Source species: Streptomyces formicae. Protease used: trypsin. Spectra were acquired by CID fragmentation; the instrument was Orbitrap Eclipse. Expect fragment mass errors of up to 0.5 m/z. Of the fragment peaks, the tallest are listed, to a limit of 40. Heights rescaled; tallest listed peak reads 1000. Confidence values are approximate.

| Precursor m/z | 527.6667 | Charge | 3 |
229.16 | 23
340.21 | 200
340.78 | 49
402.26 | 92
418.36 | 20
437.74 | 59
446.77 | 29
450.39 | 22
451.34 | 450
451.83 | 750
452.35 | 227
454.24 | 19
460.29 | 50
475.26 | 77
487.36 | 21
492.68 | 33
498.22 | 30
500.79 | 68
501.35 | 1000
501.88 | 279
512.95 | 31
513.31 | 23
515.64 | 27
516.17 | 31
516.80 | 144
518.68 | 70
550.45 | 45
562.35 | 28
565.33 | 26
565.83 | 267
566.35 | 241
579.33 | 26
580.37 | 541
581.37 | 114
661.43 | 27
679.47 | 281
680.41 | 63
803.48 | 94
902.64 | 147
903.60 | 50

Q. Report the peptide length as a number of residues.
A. The peptide has 10 residues.

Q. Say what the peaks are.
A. 451.34 [y1], 580.37 [y2], 679.47 [y3], 340.21 [y3 2+], 446.77 [y6 2+], 803.48 [b6], 402.26 [b6 2+], 902.64 [b7], 451.83 [b7 2+], 501.35 [b8 2+], 565.83 [b9 2+], 562.35 [y2-H2O], 437.74 [y6-H2O 2+], 487.36 [b2-H2O], 581.37 [y2 13C], 680.41 [y3 13C], 903.60 [b7 13C]

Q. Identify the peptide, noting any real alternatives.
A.
1. [+304.2071]-SLLAGGVVEK[+304.2071], 0.99